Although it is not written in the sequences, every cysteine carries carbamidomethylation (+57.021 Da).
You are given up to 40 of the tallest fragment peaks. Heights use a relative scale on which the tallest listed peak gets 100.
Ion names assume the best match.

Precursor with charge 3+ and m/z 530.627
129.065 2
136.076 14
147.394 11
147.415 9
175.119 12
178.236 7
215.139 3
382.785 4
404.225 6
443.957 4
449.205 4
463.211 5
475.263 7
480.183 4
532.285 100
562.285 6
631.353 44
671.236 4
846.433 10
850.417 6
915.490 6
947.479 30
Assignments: 175.119 is y1 +R; 404.225 is y4 +ASA; 475.263 is y5 +A; 532.285 is y6 +G; 631.353 is y7 +V; 915.490 is y11; 463.211 is b4; 562.285 is b5 +V; 846.433 is b9; 129.065 is int(GA); 136.076 is immonium Y
Peptide matches: {"YDIAVIGGGIVGAASAR": "99%"}
Chemical formula: C70H116N20O22 | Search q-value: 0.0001 | Protein match: L-2-hydroxyglutarate dehydrogenase, mitochondrial (LOC113497247, A0A7E5VW01) | Protein positions: 41-57

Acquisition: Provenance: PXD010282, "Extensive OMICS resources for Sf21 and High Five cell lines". The study's record names Spodoptera frugiperda and Trichoplusia ni. Recorded for this sample: strain: High Five; material: cells; extract: tryptic peptides, high pH reversed-phase prefractionated; method: MaxQuant Andromeda peak list, HCD FTMS. The digesting enzyme was trypsin. Note that fragments of known charge are reported as if singly charged.